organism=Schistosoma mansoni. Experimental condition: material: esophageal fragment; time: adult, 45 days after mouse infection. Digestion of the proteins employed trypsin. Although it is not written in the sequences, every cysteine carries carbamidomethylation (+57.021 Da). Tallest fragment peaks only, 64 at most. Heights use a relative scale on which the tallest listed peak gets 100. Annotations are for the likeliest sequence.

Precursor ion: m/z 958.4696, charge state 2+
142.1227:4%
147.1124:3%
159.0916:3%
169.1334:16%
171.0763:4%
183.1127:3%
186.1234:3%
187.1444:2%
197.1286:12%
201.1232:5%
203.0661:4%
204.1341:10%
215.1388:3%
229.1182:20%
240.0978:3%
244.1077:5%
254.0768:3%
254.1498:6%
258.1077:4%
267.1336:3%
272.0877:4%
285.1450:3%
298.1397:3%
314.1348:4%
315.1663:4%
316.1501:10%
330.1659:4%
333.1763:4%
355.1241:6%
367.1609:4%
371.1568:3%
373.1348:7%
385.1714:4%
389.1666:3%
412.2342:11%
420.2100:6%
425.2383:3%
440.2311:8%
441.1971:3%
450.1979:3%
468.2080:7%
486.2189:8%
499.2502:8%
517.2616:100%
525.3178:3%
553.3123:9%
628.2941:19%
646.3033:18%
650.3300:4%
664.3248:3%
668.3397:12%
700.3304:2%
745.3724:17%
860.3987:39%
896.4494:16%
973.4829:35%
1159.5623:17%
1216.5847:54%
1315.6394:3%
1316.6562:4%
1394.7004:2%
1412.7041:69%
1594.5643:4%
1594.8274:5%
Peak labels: y5 at 517.2616; y13 at 1412.7041; y11 at 1216.5847; y8 at 860.3987; y9 at 973.4829; b2 at 229.1182; y6-H2O at 628.2941; y6 at 646.3033; y7 at 745.3724; y10 at 1159.5623; int PV-CO at 169.1334; int PV at 197.1286; int PVGWID at 668.3397; y2 at 204.1341; b3 at 316.1501; int PVGWI at 553.3123; b5-H2O at 486.2189; int PVGW at 440.2311; y5-H2O at 499.2502; int PVG at 254.1498; y4 at 420.2100; a2 at 201.1232; int GW at 244.1077; int DS at 203.0661; y3-H2O at 315.1663; b4-H2O at 385.1714; y3 at 333.1763; int EPS at 314.1348; imm. W at 159.0916; b3-H2O at 298.1397; y1 at 147.1124; int PSEG at 371.1568; int DVEP at 441.1971; y2-H2O at 186.1234; y13-H2O at 1394.7004
Possible peptides: {"LDSSTPVGWIDVEPSEGK": "secure"}
Theoretical neutral mass: 1914.9211 Da; Bonds covered: 14 of 17; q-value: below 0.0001; Protein: Lupus la ribonucleoprotein, putative (C4QIH2); Location: 275-292; Species: Schistosoma mansoni; Observed mass: 1914.925 Da